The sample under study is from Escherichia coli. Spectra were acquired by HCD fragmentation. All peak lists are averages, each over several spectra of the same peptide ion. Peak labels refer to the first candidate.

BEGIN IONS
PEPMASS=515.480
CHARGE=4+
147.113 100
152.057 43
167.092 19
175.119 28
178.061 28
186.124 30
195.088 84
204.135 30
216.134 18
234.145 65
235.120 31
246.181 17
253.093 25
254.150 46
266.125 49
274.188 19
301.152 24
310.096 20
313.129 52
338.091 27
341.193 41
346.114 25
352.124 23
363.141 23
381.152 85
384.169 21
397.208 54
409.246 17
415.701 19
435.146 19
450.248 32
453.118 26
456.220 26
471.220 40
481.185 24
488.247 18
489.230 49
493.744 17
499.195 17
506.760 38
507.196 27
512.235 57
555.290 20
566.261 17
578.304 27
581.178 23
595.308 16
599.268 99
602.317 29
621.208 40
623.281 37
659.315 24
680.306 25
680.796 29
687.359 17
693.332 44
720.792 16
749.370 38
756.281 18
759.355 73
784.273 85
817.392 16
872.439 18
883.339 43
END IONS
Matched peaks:
147.113: y1 +K
234.145: y2 +S
397.208: y3 +Y
512.235: y4 +D
599.268: y5 +S
186.124: b2 +KG
301.152: b3 +N[+0.9840]
489.230: b5 +TS
602.317: b6 +L
566.261: b10 2+
623.281: b11 2+ +N
680.306: b12 2+ +N
216.134: y2-H2O
720.792: y12-NH3 2+
471.220: b5-H2O
481.185: int DHNN
680.796: b12 2+ M+1
Top candidate: KGN[+0.9840]TSLYDHNNNTSDYSK
ID confidence: confident
Formula: C85H127N25O35
Theoretical neutral mass: 2057.8926 Da
Cleavages seen: 12 of 17
Species: Escherichia coli